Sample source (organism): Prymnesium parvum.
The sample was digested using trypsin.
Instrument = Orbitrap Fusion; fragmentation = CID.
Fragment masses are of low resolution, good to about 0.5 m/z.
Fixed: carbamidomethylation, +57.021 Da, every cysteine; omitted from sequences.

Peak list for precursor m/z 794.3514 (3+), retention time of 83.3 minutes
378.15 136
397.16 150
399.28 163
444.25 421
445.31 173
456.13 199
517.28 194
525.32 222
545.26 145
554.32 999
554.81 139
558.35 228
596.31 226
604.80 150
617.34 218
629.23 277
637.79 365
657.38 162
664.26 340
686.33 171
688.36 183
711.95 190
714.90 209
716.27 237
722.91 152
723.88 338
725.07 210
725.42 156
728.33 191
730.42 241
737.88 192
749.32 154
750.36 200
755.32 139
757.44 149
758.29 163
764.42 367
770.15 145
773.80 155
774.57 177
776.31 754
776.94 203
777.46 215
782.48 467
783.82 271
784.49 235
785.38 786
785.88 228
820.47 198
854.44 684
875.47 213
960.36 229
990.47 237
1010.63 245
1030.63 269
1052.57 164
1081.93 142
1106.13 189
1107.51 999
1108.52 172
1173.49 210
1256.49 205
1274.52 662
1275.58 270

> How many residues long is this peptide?
22 residues.

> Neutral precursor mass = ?
Neutral mass: 2380.032 Da; formula: (m/z − 1.00728) × 3.

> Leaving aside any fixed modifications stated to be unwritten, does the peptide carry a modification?
No.

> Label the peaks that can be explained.
378.15 → y4
525.32 → y5
596.31 → y6
725.42 → y7
854.44 → y8
1010.63 → y10
1107.51 → y11
554.32 → y11 2+
604.80 → y12 2+
1081.93 → y20 2+
617.34 → b5
1173.49 → b10
1274.52 → b11
637.79 → b11 2+
714.90 → b13 2+
764.42 → b14 2+
1256.49 → b11-H2O
755.32 → b14-H2O 2+
686.33 → b12 2+ or a6
1108.52 → y11 isotope
1275.58 → b11 isotope

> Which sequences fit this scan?
FATCHPGWTDTPGVEEAFGSSK (0.99)

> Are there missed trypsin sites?
Missed sites: 0.

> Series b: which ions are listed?
b5, b10, b11, b13 and b14.